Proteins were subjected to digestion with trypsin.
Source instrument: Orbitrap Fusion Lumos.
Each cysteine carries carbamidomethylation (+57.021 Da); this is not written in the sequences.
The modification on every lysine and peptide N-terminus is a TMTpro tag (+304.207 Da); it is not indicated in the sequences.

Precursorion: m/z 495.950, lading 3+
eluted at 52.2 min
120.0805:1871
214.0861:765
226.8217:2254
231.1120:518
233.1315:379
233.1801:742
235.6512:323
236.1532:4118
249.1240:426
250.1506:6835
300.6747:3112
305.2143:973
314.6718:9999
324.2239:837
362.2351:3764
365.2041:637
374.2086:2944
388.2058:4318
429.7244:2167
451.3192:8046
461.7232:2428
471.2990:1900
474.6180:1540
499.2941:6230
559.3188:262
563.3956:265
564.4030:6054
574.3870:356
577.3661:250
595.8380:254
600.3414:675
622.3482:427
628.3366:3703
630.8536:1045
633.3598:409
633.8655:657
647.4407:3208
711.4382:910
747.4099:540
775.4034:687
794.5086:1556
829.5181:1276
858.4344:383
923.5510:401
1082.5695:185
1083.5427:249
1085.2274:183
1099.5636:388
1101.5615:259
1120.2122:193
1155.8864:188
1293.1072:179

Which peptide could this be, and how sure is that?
{"GHEFM(+15.99)LK": "99%"}

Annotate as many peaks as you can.
120.0805 immonium F
250.1506 b2++
305.2143 intact tag
314.6718 b3++
362.2351 b1
388.2058 b4++
451.3192 y1
461.7232 b5++
471.2990 a2
474.6180 prec-CH4SO+++
499.2941 b2
564.4030 y2
600.3414 a3
628.3366 b3
647.4407 y3-CH4SO
711.4382 y3
747.4099 a4
775.4034 b4
794.5086 y4-CH4SO
923.5510 y5-CH4SO

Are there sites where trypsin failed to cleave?
No missed sites.

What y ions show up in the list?
y1, y2 and y3.

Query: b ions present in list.
b1, b2, b3, b4 and b5.

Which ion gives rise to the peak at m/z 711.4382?
Peak at m/z 711.4382, assigned y3: the last 3 residues (MLK), charge 1+.